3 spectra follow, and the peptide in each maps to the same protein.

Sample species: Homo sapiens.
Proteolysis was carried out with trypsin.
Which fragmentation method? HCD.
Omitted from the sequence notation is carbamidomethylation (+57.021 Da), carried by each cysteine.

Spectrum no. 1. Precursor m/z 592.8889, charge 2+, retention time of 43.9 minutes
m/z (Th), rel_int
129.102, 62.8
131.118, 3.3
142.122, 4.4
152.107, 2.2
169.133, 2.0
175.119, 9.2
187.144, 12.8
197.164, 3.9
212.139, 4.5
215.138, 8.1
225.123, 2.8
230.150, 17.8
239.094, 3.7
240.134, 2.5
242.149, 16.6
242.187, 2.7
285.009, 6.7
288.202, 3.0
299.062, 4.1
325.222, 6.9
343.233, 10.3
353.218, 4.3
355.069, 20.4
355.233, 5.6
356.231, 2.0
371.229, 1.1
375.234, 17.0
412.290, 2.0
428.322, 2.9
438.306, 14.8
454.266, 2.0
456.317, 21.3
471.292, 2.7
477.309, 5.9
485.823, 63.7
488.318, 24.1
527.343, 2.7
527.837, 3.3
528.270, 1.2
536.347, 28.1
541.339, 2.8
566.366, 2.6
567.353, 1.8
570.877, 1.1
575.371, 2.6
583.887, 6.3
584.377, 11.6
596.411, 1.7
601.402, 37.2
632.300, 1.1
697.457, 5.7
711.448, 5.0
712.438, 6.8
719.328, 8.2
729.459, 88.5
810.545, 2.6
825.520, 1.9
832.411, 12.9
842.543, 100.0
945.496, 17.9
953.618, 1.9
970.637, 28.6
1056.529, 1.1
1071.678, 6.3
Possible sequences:
* LTKLQILSLR - firm
Matched peaks: {"175.119": "y1", "288.202": "y2", "375.234": "y3", "488.318": "y4", "601.402": "y5", "729.459": "y6", "842.543": "y7", "970.637": "y8", "485.823": "y8++", "1071.678": "y9", "536.347": "y9++", "215.138": "b2", "343.233": "b3", "456.317": "b4", "584.377": "b5", "697.457": "b6", "810.545": "b7", "471.292": "y4-NH3", "711.448": "y6-H2O", "712.438": "y6-NH3", "356.231": "y6-H2O++", "825.520": "y7-NH3", "953.618": "y8-NH3", "477.309": "y8-NH3++", "527.343": "y9-H2O++", "527.837": "y9-NH3++", "325.222": "b3-H2O", "438.306": "b4-H2O", "566.366": "b5-H2O", "567.353": "b5-NH3", "187.144": "a2", "428.322": "a4", "583.887": "p-H2O++", "212.139": "int. TK-H2O", "230.150": "int. TK", "242.149": "int. LQ", "242.187": "int. KL", "355.233": "int. LQI"}

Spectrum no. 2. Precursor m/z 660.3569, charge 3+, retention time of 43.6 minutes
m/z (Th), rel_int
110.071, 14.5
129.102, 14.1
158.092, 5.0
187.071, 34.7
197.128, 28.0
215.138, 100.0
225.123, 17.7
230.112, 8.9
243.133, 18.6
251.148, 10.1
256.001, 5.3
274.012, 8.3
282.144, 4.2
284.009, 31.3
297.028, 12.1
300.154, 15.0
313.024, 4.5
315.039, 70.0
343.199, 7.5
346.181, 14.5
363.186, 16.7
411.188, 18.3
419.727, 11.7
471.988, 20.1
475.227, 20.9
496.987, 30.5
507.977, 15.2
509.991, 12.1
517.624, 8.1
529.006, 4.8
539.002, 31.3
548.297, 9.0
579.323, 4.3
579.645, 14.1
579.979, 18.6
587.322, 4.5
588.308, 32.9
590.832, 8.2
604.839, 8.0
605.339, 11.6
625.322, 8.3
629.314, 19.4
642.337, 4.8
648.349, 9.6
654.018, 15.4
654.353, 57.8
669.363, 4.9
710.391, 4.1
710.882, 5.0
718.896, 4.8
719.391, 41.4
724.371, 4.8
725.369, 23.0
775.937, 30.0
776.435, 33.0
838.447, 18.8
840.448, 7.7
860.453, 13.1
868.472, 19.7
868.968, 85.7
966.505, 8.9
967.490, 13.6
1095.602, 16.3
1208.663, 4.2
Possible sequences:
* EIGELTQLKELHIQ[Deamidated]GNR - good
Matched peaks: {"346.181": "y3", "475.227": "y4", "588.308": "y5", "725.369": "y6", "363.186": "y6++", "838.447": "y7", "419.727": "y7++", "967.490": "y8", "1095.602": "y9", "548.297": "y9++", "1208.663": "y10", "604.839": "y10++", "719.391": "y12++", "775.937": "y13++", "840.448": "y14++", "868.968": "y15++", "579.645": "y15+++", "243.133": "b2", "300.154": "b3", "158.092": "y1-NH3", "710.391": "y12-H2O++", "710.882": "y12-NH3++", "860.453": "y15-NH3++", "225.123": "b2-H2O", "282.144": "b3-H2O", "411.188": "b4-H2O", "625.322": "b6-H2O", "215.138": "a2", "654.353": "p-H2O+++", "187.071": "int. GE", "230.112": "int. TQ", "251.148": "int. LH", "343.199": "int. LTQ", "110.071": "immonium H", "579.979": "y15+++ isotope", "605.339": "y10++ isotope", "776.435": "y13++ isotope"}

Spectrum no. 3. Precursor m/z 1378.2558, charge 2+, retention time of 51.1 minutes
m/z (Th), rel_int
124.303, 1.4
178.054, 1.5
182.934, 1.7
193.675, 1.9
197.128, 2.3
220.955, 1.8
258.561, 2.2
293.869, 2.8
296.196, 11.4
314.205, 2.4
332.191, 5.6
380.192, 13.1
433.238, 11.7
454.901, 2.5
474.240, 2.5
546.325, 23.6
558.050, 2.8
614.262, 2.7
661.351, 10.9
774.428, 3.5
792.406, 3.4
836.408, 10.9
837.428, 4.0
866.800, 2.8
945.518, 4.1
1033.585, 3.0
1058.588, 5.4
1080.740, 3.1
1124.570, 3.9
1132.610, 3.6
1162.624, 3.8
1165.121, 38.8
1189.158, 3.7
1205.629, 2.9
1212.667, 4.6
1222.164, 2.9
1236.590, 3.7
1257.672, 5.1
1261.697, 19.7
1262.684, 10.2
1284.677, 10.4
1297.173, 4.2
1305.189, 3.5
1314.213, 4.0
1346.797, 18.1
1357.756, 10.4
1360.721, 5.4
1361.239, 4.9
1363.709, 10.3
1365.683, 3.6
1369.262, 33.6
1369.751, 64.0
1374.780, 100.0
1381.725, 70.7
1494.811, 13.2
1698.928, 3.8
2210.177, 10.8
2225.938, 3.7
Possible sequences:
* ELHIQGNRLTVLPPELGNLDLTGQK - firm
Matched peaks: {"332.191": "y3", "433.238": "y4", "546.325": "y5", "661.351": "y6", "774.428": "y7", "1058.588": "y10", "1284.677": "y12", "1381.725": "y13", "1494.811": "y14", "380.192": "b3", "792.406": "b7", "1162.624": "b10", "1261.697": "b11", "1374.780": "b12", "2210.177": "b20", "1212.667": "b22++", "1305.189": "b24++", "1363.709": "y13-H2O", "1357.756": "b12-NH3", "1369.262": "p-H2O++", "1369.751": "p-NH3++", "296.196": "int. LTV-H2O", "314.205": "int. LTV"}

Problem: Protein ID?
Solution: Ras suppressor protein 1 (RSU1, Q15404).

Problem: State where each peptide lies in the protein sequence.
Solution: LTKLQILSLR (156-165), EIGELTQLKELHIQGNR (175-191), ELHIQGNRLTVLPPELGNLDLTGQK (184-208).

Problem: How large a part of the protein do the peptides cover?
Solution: Sequence coverage: 44/277 residues, 16%.